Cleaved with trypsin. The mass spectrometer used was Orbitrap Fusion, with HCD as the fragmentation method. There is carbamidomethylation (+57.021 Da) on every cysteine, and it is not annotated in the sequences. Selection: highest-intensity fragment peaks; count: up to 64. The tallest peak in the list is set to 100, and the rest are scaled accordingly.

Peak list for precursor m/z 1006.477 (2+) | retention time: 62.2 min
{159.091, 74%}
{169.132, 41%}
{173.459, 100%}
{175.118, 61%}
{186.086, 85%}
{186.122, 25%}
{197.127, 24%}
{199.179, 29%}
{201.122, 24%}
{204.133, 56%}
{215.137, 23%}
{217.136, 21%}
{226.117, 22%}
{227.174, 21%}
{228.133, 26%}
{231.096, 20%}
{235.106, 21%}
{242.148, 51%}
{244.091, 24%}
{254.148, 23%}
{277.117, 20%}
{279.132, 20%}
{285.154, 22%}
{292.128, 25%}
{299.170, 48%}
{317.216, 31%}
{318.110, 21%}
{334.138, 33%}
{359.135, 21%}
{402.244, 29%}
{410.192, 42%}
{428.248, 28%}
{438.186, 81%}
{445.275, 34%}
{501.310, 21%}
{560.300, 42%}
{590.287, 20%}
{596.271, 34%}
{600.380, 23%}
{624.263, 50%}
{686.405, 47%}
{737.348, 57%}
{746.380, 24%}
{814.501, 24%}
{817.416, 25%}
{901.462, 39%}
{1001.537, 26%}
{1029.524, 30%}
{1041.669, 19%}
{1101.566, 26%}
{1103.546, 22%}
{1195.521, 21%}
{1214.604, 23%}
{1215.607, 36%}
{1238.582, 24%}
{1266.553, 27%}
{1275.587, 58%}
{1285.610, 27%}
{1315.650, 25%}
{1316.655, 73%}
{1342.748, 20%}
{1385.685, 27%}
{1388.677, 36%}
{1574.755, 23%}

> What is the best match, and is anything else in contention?
WGGHWLGDNTAAWDQLGK (high)

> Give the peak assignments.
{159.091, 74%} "imm W"
{169.132, 41%} "unknown"
{173.459, 100%} "unknown"
{175.118, 61%} "unknown"
{186.086, 85%} "unknown"
{186.122, 25%} "y2-H2O"
{197.127, 24%} "unknown"
{199.179, 29%} "unknown"
{201.122, 24%} "unknown"
{204.133, 56%} "y2"
{215.137, 23%} "unknown"
{217.136, 21%} "unknown"
{226.117, 22%} "unknown"
{227.174, 21%} "unknown"
{228.133, 26%} "unknown"
{231.096, 20%} "unknown"
{235.106, 21%} "unknown"
{242.148, 51%} "unknown"
{244.091, 24%} "unknown"
{254.148, 23%} "unknown"
{277.117, 20%} "unknown"
{279.132, 20%} "unknown"
{285.154, 22%} "unknown"
{292.128, 25%} "unknown"
{299.170, 48%} "internal QLG"
{317.216, 31%} "y3"
{318.110, 21%} "unknown"
{334.138, 33%} "unknown"
{359.135, 21%} "unknown"
{402.244, 29%} "unknown"
{410.192, 42%} "a4"
{428.248, 28%} "y4-NH3"
{438.186, 81%} "b4"
{445.275, 34%} "y4"
{501.310, 21%} "unknown"
{560.300, 42%} "y5"
{590.287, 20%} "unknown"
{596.271, 34%} "a5"
{600.380, 23%} "unknown"
{624.263, 50%} "b5"
{686.405, 47%} "unknown"
{737.348, 57%} "b6"
{746.380, 24%} "y6"
{814.501, 24%} "unknown"
{817.416, 25%} "y7"
{901.462, 39%} "unknown"
{1001.537, 26%} "unknown"
{1029.524, 30%} "unknown"
{1041.669, 19%} "unknown"
{1101.566, 26%} "unknown"
{1103.546, 22%} "y10"
{1195.521, 21%} "b11"
{1214.604, 23%} "unknown"
{1215.607, 36%} "unknown"
{1238.582, 24%} "unknown"
{1266.553, 27%} "b12"
{1275.587, 58%} "y12"
{1285.610, 27%} "unknown"
{1315.650, 25%} "unknown"
{1316.655, 73%} "unknown"
{1342.748, 20%} "unknown"
{1385.685, 27%} "unknown"
{1388.677, 36%} "y13"
{1574.755, 23%} "y14"